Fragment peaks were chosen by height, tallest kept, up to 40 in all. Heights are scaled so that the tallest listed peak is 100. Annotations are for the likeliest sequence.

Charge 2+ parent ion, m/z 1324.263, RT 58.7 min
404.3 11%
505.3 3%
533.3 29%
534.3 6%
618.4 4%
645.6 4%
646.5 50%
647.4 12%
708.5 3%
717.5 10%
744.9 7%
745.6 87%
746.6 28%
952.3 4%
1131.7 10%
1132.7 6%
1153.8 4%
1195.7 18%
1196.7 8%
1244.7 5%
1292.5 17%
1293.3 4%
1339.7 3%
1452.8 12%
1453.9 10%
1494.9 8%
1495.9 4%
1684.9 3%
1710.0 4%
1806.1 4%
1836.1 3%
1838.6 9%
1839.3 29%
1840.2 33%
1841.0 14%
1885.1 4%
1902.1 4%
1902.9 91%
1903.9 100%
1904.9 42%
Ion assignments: 1195.7: y(8), 1494.9: y(11), 1806.1: y(14), 1902.9: y(15), 952.3: y(15)(2+), 404.3: b(1), 533.3: b(2), 646.5: b(3), 745.6: b(4), 1153.8: b(8), 1339.7: b(10), 1452.8: b(11), 1885.1: y(15)-H2O, 505.3: a(2), 618.4: a(3), 717.5: a(4), 534.3: b(2) 13C, 647.4: b(3) 13C, 746.6: b(4) 13C, 1196.7: y(8) 13C, 1453.9: b(11) 13C, 1495.9: y(11) 13C, 1903.9: y(15) 13C
Assignment: (itraq8)-VELVPPTLGEIPTAIQSM(ox)K(itraq8) (confidence 0.90)
Calculated monoisotopic mass: 2646.5127 Da; Bonds covered: 8 of 18; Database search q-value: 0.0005; Order not shown by the fragments: P6-L8, G9-E10, P12-K19

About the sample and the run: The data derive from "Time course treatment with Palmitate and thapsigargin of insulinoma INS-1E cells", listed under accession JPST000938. Sample origin: Rattus rattus. Cleavage enzyme: trypsin. Fragmentation by CID; spectra measured on LTQ Orbitrap Velos. Low-resolution MS/MS; allow 0.5 m/z on fragment masses.